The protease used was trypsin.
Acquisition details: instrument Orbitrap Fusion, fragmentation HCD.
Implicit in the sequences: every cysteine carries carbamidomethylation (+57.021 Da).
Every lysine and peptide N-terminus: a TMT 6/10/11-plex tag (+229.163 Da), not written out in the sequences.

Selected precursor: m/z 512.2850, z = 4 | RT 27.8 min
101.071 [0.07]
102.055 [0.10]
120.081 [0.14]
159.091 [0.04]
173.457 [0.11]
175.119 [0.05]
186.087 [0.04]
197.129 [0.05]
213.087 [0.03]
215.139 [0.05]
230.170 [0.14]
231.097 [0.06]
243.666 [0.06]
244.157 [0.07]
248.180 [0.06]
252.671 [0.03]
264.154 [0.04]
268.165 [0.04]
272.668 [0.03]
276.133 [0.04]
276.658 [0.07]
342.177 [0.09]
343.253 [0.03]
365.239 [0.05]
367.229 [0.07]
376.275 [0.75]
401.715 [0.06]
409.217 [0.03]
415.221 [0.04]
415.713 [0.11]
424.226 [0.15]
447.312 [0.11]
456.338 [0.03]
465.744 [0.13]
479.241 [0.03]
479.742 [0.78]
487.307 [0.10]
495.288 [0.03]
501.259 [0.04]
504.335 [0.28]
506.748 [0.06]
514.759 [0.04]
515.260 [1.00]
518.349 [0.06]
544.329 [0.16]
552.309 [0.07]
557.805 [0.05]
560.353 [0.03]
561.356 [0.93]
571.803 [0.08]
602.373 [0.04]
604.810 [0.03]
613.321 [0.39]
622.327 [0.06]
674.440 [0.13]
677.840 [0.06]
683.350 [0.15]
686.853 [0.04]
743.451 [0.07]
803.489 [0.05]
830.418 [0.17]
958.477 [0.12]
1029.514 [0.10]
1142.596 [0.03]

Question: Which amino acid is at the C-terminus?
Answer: It is lysine (K).

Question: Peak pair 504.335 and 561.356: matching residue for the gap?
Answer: The separation is 57.021, consistent with glycine (G) at residue mass 57.021.

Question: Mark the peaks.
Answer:
y1 +K: 376.275
y2 +Q: 504.335
y2 2+: 252.671
y3 +G: 561.356
y4 +I: 674.440
y5 +E: 803.489
b1 +H: 367.229
b2 +Q: 495.288
b3 +G: 552.309
b3 2+: 276.658
b4 +M: 683.350
b4 2+: 342.177
b5 +F: 830.418
b5 2+: 415.713
b6 +Q: 958.477
b6 2+: 479.742
b7 +A: 1029.514
b7 2+: 515.260
b8 +L: 1142.596
b8 2+: 571.803
b9 2+ +T: 622.327
b10 2+ +E: 686.853
y2-NH3: 487.307
y2-NH3 2+: 244.157
y3-NH3: 544.329
y3-NH3 2+: 272.668
b7-NH3 2+: 506.748
b9-H2O 2+: 613.321
b10-H2O 2+: 677.840
internal QG: 186.087
internal LT-H2O: 197.129
internal TE-H2O: 213.087
internal LT: 215.139
internal TE: 231.097
internal FQ: 276.133
internal ALTE: 415.221
imm(Q): 101.071
imm(E): 102.055
imm(F): 120.081
tag ion: 230.170

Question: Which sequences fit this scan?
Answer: HQGMFQALTEIGQK
Probability: 0.99

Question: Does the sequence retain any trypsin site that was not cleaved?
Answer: No, none.